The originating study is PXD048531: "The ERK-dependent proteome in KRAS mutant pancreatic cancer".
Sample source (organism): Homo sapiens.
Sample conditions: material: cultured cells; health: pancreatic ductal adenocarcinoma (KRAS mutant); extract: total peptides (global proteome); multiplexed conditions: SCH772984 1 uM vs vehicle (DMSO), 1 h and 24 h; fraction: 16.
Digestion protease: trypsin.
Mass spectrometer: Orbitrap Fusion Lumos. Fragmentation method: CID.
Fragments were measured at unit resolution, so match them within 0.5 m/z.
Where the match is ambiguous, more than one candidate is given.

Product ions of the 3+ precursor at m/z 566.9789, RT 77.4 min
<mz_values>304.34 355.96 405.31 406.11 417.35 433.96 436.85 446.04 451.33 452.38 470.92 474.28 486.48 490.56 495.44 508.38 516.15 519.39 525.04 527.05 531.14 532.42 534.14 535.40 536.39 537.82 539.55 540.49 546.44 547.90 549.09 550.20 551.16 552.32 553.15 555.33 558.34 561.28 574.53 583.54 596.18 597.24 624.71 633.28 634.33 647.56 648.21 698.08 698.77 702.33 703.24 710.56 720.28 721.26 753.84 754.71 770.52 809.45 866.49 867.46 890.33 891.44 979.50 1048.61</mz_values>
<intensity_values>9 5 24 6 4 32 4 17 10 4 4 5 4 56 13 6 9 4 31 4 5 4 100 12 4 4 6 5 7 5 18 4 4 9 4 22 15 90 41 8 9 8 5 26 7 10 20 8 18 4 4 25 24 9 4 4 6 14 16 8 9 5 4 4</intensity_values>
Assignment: [+304.2071]-EYIVGLSVETER
Est. probability: 99%
Matched intensity: 73%
Bonds covered: 8 of 11
Protein: Coatomer subunit alpha (COPA, P53621)
Species: Homo sapiens
Neutral mass: 1697.915 Da
Residues whose order the peaks leave open: E1-I3, E11-R12
Peak identities:
ion	m/z
y2	304.34
y3	405.31
y3 13C	406.11
y7^2+	417.35
b5^2+ or b1	433.96
y8^2+	446.04
b6^2+	490.56
y9^2+	495.44
y4-H2O	516.15
b7-H2O^2+	525.04
y4	534.14
precursor-H2O^3+	561.28
b8-H2O^2+	574.53
b8^2+	583.54
y5	633.28
y5 13C	634.33
b9^2+	648.21
b10^2+	698.77
b3	710.56
y6	720.28
y6 13C	721.26
b4	809.45
b5	866.49
b5 13C	867.46
y8	890.33
y8 13C	891.44
b6	979.50
b7-H2O	1048.61